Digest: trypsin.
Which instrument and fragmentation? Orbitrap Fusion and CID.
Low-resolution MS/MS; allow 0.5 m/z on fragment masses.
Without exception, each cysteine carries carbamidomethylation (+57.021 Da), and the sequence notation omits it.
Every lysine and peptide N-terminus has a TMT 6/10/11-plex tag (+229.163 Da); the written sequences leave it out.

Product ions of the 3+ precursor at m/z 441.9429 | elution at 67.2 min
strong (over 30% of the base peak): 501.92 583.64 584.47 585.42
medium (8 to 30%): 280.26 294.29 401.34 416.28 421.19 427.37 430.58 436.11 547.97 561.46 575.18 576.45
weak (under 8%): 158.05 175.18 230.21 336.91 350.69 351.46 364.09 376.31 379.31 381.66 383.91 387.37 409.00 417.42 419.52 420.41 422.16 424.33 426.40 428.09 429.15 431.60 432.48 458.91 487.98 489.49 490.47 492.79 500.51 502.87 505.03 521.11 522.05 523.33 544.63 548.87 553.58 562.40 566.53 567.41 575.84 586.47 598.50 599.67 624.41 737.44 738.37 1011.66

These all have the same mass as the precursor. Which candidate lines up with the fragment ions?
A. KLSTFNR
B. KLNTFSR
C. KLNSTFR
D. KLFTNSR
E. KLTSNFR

E, that is, KLTSNFR. b and y ion matches: 7 for A, 7 for B, 7 for C, 8 for D and 10 for E.

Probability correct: 99%
Annotation:
b5²⁺ 501.92
b6²⁺ 575.18
b1²⁺ 294.29
b3²⁺ 401.34
y1 175.18
y6 737.44
y5 624.41
y4 523.33
y6 isotope 738.37